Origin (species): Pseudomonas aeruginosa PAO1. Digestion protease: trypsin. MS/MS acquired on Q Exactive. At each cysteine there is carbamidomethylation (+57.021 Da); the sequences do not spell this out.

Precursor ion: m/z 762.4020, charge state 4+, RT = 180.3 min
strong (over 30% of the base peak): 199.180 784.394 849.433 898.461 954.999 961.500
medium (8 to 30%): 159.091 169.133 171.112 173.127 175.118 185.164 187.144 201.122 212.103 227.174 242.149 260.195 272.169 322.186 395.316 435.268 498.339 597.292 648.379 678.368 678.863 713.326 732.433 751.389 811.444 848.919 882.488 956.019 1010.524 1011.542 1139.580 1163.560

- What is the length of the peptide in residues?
  Residue count: 26.

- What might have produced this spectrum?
  LAHLVNYAQQLVEPDRDSEQLELIPR (0.99)

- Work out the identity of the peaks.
  175.118 y1 +R, 272.169 y2 +P, 498.339 y4 +LI, 678.368 y11^2, 784.394 y13^2 +PD, 848.919 y14^2 +E, 898.461 y15^2 +V, 954.999 y16^2 +L, 322.186 b3 +LAH, 435.268 b4 +L, 648.379 b6 +VN, 811.444 b7 +Y, 882.488 b8 +A, 1010.524 b9 +Q, 199.180 internal LI-CO, 227.174 internal LI, 242.149 internal QL, 678.863 y11^2 13C

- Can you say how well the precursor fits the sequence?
  The calculated m/z equals 762.4044; accordingly, the error equals -3.1 ppm.